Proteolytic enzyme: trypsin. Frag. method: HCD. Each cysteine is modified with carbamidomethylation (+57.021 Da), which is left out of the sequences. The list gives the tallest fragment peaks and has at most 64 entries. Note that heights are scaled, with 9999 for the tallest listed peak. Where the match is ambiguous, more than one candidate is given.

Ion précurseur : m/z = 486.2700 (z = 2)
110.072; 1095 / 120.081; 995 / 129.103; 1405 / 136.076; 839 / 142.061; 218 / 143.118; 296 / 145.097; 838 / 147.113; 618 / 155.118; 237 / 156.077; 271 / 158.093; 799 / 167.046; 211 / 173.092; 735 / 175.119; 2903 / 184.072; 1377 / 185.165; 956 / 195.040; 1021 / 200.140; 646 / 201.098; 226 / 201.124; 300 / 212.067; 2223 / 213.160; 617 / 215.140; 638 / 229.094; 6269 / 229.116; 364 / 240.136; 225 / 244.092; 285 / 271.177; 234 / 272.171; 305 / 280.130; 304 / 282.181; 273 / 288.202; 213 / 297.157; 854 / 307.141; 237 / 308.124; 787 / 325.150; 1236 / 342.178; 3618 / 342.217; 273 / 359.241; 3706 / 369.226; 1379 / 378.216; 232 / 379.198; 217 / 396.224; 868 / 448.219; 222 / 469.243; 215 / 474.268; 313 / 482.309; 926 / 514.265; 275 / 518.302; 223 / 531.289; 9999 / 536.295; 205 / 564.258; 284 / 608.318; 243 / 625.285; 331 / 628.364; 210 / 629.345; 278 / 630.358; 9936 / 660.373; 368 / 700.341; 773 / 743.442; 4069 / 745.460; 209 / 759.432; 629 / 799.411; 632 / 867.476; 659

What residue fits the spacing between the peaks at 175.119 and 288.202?
The residue mass of leucine or isoleucine (L/I) is 113.084, which matches the gap of 113.083.

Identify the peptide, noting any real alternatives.
1. NNLVGDALR | 99%

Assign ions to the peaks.
| m/z | ion |
|---|---|
| 175.119 | y1+ |
| 288.202 | y2+ |
| 359.241 | y3+ |
| 474.268 | y4+ |
| 531.289 | y5+ |
| 630.358 | y6+ |
| 743.442 | y7+ |
| 229.094 | b2+ |
| 342.178 | b3+ |
| 158.093 | y1-NH3+ |
| 271.177 | y2-NH3+ |
| 342.217 | y3-NH3+ |
| 514.265 | y5-NH3+ |
| 212.067 | b2-NH3+ |
| 325.150 | b3-NH3+ |
| 201.098 | a2+ |
| 185.165 | internal LV-CO |
| 213.160 | internal LV |
| 244.092 | internal GDA |